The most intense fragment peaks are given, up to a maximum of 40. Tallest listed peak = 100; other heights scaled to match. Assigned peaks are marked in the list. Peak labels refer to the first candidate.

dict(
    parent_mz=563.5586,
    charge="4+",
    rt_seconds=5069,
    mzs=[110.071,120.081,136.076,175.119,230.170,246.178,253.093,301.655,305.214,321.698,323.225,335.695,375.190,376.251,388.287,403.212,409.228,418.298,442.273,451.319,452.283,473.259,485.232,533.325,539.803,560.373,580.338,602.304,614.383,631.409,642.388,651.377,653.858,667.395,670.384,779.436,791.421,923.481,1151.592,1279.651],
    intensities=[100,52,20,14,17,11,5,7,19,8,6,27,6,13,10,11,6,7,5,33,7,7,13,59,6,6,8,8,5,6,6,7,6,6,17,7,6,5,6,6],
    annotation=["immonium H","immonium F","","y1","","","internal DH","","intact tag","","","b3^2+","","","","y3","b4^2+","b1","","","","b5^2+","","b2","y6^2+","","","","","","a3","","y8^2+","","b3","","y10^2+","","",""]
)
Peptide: (tmtpro)-IDHFQLDNEK(tmtpro)PMR 0.99
PTMs: a TMTpro tag on the N-terminus and a TMTpro tag on K10
Precursor mass error: -1.0 ppm
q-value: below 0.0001
Protein's organism: Homo sapiens
Measured neutral mass: 2250.205 Da

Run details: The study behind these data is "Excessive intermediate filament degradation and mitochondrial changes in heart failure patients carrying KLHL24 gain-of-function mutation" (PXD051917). The material is from Homo sapiens. Proteins were proteolysed with trypsin. MS instrument: Orbitrap Exploris 480 | fragmentation: HCD.